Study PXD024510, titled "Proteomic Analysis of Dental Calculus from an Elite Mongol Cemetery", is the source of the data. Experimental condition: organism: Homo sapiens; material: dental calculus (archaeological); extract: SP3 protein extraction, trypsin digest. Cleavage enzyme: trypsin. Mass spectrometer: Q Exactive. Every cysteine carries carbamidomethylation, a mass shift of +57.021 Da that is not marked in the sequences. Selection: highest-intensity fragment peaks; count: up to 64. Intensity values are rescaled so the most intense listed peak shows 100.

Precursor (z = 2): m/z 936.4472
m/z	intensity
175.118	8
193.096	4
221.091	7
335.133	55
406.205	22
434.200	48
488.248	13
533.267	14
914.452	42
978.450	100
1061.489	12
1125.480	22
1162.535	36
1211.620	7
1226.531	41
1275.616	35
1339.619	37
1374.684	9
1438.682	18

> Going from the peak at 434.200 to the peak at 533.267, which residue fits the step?
The distance between the peaks is 99.067, which fits the residue mass of valine (V), 99.068.

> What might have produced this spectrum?
#1 GYNVVLTM[+15.9949]PETM[+15.9949]SLER [99%]

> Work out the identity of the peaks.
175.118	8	y1
193.096	4	a2
221.091	7	b2
335.133	55	b3
406.205	22	a4
434.200	48	b4
488.248	13	n/a
533.267	14	b5
914.452	42	y8-CH4SO
978.450	100	y8
1061.489	12	y9-CH4SO
1125.480	22	y9
1162.535	36	y10-CH4SO
1211.620	7	n/a
1226.531	41	y10
1275.616	35	y11-CH4SO
1339.619	37	y11
1374.684	9	y12-CH4SO
1438.682	18	y12